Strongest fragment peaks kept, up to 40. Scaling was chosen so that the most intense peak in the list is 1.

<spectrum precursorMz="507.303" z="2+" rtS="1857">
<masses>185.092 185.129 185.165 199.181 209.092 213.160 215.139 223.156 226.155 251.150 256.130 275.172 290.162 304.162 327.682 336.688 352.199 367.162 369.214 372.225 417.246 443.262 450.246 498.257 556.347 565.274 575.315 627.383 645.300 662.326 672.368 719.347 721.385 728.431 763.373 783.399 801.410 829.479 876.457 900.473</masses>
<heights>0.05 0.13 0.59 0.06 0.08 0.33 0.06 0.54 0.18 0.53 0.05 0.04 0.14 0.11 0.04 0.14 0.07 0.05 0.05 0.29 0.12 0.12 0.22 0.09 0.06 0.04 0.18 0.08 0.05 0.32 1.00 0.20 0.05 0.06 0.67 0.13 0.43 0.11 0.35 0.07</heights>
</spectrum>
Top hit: AITTAIAPKQ
Confidence: fairly confident, 90%
Chemical formula: C45H80N12O14
Backbone bonds with an ion: 7 of 9
From protein: Chlorosome envelope protein F (csmF, O68986)
Protein positions: 68-77
Taxon: Chlorobaculum tepidum
Precursor neutral mass: 1012.591 Da
Assigned peaks:
y2 275.17
y3 372.23
y4 443.26
y5 556.35
y6 627.38
y7 728.43
y8 829.48
b2 185.13
b4-H2O 369.21
Probably co-isolated: LVEPGTIER (2+, m/z 507.29): b2 213.16, y2 304.16, y3 417.25, y5 575.32, y6 672.37, y7 801.41, y8 900.47

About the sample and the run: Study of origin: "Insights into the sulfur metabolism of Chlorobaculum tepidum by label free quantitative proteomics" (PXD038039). The sample derives from Chlorobaculum tepidum TLS. Conditions of this sample: material: extracellular sulfur globules; time: 40 hours post incubation. Digest: trypsin. Fragmentation = HCD.